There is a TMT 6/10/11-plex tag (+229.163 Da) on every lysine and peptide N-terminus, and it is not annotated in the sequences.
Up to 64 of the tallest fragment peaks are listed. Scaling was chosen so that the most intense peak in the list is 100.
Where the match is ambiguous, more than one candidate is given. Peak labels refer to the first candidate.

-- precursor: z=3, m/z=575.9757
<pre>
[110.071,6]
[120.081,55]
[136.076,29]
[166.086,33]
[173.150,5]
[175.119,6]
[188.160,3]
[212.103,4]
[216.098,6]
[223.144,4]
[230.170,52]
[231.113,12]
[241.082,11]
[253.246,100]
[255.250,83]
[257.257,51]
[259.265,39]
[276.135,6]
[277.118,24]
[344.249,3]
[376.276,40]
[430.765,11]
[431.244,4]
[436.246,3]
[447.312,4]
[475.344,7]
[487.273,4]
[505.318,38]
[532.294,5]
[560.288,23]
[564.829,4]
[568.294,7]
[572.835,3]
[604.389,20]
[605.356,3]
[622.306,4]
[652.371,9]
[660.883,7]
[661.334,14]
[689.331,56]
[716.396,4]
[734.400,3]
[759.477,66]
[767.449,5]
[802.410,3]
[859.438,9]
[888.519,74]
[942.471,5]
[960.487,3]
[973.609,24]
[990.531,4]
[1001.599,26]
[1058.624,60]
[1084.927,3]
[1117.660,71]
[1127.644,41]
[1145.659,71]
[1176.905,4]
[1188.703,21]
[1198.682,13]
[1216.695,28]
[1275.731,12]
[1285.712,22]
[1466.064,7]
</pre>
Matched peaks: 166.086: y1 +F; 759.477: b3 +GKD; 888.519: b4 +E; 1001.599: b5 +I; 1058.624: b6 +G; 1145.659: b7 +S; 1216.695: b8 +A; 652.371: b9^2 +S; 716.396: b10^2 +Q; 277.118: y2-18; 436.246: b4-17^2; 1127.644: b7-18; 1198.682: b8-18; 1285.712: b9-18; 973.609: a5; 1117.660: a7; 1188.703: a8; 216.098: int(GSA); 120.081: F immonium; 230.170: intact tag
Ranking: {"GKDEIGSASQEF": "near certain, 99%"}
Mods: only the fixed ones
Formula: C69[13C]8H122N16[15N]2O26
Calculated mass: 1724.8987 Da
Matched intensity: 51%
Bonds covered: 9 of 11
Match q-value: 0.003
Precursor neutral mass: 1724.905 Da
Residues the ladder does not order: G1-D3

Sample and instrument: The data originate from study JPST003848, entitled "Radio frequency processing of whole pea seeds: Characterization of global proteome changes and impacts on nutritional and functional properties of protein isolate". The sample analysed here came from Lathyrus oleraceus subsp. oleraceus. Experimental condition: material: seed protein isolate. Digest: trypsin. Spectra were acquired on Q Exactive.